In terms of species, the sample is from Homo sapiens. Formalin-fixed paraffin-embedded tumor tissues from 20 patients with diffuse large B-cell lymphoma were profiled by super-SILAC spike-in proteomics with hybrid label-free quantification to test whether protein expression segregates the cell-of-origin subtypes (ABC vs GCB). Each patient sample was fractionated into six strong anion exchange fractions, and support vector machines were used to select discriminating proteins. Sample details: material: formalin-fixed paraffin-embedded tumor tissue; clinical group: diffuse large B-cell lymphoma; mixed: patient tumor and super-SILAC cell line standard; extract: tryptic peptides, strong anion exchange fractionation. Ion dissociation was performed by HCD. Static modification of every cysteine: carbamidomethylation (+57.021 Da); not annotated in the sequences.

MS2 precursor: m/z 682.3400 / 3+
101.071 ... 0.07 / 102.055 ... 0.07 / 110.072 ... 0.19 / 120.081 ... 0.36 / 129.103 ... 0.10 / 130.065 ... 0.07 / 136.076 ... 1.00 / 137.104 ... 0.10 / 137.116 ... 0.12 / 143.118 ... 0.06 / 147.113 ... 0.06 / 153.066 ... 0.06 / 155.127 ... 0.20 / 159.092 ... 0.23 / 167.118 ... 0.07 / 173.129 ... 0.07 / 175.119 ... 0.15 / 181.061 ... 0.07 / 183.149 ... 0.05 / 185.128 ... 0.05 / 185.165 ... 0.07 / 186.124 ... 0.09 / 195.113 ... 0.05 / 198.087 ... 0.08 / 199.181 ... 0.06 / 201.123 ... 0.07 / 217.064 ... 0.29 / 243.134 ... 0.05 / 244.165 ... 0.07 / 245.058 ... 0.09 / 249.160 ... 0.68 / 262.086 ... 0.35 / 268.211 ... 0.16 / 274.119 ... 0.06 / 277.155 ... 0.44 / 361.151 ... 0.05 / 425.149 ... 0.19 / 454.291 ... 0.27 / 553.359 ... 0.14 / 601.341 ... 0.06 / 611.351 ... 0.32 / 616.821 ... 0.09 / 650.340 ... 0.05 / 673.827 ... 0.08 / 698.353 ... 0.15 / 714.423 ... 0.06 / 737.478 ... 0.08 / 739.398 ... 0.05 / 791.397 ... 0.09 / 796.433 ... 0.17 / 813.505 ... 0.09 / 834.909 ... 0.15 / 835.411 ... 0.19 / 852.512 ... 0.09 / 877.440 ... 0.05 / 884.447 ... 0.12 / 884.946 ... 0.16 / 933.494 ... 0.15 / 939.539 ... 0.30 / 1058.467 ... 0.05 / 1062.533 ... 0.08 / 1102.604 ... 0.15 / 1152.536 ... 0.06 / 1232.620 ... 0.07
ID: YLVSWYGLEHGQPPIER with an M+1 precursor
Estimated confidence: 90%
Formula: C96H138N24O26
Share of listed intensity explained: 51%
Peak assignments:
imm(Q) 101.07
imm(E) 102.06
imm(H) 110.07
imm(Y) 136.08
imm(W) 159.09
int(PP-28) 167.12
y1 175.12
int(PP) 195.11
int(LE) 243.13
a2 249.16
int(SW) 274.12
b2 277.16
y5 611.35
y11^2+ 616.82
y12^2+ 698.35
y13^2+ 791.40
y7 796.43
y14^2+ 834.91
y14^2+ isotope 835.41
y15^2+ 884.45
y15^2+ isotope 884.95
y8 933.49
y9 1062.53
y11 1232.62